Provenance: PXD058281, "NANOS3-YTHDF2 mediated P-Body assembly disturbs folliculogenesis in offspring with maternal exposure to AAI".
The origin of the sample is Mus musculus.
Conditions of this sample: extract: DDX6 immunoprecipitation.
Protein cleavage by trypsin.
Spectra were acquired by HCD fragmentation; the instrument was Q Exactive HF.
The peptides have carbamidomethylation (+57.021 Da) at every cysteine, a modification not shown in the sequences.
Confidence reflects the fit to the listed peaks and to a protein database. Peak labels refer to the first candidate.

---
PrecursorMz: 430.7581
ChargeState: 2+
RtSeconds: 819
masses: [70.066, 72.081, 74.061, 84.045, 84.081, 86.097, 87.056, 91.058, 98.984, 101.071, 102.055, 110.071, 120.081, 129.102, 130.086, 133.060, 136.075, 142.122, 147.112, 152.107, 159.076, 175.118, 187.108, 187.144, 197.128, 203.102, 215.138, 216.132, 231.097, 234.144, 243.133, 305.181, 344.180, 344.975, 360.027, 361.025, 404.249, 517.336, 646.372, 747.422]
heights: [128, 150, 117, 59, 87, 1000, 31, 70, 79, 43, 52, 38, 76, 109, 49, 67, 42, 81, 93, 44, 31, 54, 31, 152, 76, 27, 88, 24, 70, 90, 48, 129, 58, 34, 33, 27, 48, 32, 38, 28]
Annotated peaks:
ion	m/z
y1	147.112
y4	517.336
y5	646.372
y6	747.422
b2	215.138
b3	344.180
y1-18	129.102
y1-17	130.086
b2-18	197.128
a2	187.144
TE-28 internal	203.102
TE internal	231.097
LE internal	243.133
Imm-T	74.061
Imm-E-18	84.045
Imm-K-17	84.081
Imm-L/I	86.097
Imm-E	102.055
Candidate sequences: {"ITEKLEK": "60%"}